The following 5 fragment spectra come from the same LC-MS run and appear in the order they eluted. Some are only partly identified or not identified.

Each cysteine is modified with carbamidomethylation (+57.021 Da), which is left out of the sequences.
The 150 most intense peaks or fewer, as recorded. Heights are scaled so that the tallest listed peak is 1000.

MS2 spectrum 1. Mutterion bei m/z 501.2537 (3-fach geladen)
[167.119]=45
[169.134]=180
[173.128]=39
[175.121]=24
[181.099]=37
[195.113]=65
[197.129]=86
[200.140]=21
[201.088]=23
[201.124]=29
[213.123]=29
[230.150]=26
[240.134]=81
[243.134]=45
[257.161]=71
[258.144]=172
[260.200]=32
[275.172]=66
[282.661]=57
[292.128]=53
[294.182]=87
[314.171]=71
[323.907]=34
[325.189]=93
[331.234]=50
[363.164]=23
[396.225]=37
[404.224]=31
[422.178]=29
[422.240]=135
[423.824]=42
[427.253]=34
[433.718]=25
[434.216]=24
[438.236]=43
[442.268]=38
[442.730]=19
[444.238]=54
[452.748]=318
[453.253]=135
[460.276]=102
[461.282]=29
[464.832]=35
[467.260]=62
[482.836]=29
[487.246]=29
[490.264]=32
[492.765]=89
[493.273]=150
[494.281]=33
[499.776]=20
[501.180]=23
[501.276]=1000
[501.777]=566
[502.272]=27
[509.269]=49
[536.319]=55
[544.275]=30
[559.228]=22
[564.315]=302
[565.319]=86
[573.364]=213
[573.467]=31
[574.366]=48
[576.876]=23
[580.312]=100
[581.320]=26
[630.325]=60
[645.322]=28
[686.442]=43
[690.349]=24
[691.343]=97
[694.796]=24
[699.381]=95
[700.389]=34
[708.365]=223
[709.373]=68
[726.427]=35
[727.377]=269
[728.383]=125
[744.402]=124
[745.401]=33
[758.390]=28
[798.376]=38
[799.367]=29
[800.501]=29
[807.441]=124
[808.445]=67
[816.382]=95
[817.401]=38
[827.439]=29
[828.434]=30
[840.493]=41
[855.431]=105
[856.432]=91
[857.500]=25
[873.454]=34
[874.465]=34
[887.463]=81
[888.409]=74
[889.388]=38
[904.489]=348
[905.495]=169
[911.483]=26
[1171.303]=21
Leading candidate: no confident match

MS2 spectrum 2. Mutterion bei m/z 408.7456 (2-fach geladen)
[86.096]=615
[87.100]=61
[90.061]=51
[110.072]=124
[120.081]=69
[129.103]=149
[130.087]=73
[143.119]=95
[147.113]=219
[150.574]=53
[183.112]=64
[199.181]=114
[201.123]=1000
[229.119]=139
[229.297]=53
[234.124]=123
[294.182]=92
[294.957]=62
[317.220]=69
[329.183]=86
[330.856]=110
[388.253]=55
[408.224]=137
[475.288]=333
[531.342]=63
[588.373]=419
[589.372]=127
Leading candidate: DLISAGLK, 0.90
Mods: none | Formula: C36H65N9O12 | Error: +1.7 ppm | Residues the ladder does not order: D1-L2, G6-L7
Annotation: 147.11 [y1], 317.22 [y3], 388.25 [y4], 475.29 [y5], 588.37 [y6], 229.12 [b2], 129.10 [y1-H2O], 130.09 [y1-NH3], 201.12 [a2], 329.18 [internal ISAG], 86.10 [immonium L/I], 87.10 [immonium L/I M+1], 589.37 [y6 M+1]

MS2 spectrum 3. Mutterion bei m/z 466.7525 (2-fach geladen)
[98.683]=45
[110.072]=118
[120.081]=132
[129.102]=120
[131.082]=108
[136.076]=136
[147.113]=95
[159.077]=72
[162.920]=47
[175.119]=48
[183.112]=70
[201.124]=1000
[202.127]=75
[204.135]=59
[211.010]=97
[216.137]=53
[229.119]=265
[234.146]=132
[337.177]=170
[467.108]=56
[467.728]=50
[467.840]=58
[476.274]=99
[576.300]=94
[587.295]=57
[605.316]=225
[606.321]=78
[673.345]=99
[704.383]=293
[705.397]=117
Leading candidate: DLVEELSK, 0.90
Mods: none | Formula: C40H69N9O16 | Error: +4.5 ppm | Residues the ladder does not order: D1-L2, E5-L6
Annotation: 147.11 [y1], 234.15 [y2], 476.27 [y4], 605.32 [y5], 704.38 [y6], 229.12 [b2], 129.10 [y1-H2O], 216.14 [y2-H2O], 201.12 [a2], 202.13 [a2 M+1], 606.32 [y5 M+1]

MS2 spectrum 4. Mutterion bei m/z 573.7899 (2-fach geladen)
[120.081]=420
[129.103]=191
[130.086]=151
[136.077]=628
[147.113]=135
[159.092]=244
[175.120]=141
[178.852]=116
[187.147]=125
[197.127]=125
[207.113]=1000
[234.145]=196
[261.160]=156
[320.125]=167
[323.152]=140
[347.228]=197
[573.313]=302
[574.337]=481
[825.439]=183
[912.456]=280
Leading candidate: SFSSYIDLSK, 0.90
Mods: none | Formula: C52H79N11O18 | Error: +4.2 ppm | Residues the ladder does not order: S1-F2, S4-D7
Annotation: 147.11 [y1], 234.15 [y2], 347.23 [y3], 825.44 [y7], 912.46 [y8], 129.10 [y1-H2O], 130.09 [y1-NH3], 207.11 [a2], 120.08 [immonium F], 136.08 [immonium Y]

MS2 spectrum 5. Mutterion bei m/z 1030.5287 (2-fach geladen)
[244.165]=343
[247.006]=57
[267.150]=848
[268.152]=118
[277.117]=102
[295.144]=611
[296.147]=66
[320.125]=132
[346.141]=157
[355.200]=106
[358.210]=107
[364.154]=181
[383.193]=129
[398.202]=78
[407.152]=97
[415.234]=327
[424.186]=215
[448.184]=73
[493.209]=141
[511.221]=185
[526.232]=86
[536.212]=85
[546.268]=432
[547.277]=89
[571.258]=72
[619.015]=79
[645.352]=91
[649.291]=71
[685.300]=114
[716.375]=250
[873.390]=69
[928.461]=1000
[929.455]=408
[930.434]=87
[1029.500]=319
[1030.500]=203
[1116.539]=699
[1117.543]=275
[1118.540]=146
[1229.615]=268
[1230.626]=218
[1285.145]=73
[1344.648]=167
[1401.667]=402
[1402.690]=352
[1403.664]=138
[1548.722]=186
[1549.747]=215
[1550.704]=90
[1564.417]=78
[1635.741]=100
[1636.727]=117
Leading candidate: unknown

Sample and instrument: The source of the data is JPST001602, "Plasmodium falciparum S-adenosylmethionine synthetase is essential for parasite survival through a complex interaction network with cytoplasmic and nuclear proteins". Recorded for this sample: organism: Plasmodium falciparum; strain: NF54; extract: streptavidin pull-down of biotinylated proteins; method: nanoLC-MS/MS Orbitrap Exploris 480 DDA positive mode. Protease used: trypsin. Fragmentation by HCD.